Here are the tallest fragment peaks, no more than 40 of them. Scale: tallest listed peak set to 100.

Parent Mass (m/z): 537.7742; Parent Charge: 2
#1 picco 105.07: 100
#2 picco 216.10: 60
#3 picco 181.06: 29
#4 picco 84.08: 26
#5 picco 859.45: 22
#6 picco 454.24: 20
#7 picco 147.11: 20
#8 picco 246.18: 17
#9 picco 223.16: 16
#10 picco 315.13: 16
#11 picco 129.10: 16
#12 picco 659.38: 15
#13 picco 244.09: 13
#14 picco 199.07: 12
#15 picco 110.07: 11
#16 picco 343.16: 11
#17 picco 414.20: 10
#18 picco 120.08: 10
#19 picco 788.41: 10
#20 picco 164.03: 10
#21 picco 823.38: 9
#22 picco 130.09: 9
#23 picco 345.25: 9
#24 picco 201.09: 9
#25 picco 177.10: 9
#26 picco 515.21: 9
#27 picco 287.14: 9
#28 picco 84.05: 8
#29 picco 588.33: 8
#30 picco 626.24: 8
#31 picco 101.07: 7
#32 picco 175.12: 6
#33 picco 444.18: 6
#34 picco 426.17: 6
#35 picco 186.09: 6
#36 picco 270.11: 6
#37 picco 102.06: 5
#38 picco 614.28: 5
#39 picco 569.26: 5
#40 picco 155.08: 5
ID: SQAEANEVVK (99%)
Molecular formula: C44H75N13O18; Calculated monoisotopic mass: 1073.5353 Da; Intensity explained: 50%; Protein match: Late embryogenesis abundant protein M10 (M10, O81483); Measured neutral mass: 1073.534 Da
Fragment ions: immonium E-18 at 84.05, immonium K-17 at 84.08, immonium Q at 101.07, immonium E at 102.06, y1-18 at 129.10, y1-17 at 130.09, y1 at 147.11, b2-17 at 199.07, b2 at 216.10, y2 at 246.18, b3-17 at 270.11, b3 at 287.14, internal EAN at 315.13, internal NEV at 343.16, y3 at 345.25, internal ANEV at 414.20, y5 at 588.33, y6 at 659.38, y7 at 788.41, y8 at 859.45

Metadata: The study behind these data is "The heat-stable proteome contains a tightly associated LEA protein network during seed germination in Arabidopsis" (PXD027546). The sample was obtained from Arabidopsis thaliana. Sample details: strain: Col-0; genotype: wild type; extract: heat-stable protein fraction. For digestion, trypsin was used. The peptide ions were fragmented by HCD; the mass spectrometer was Q Exactive HF.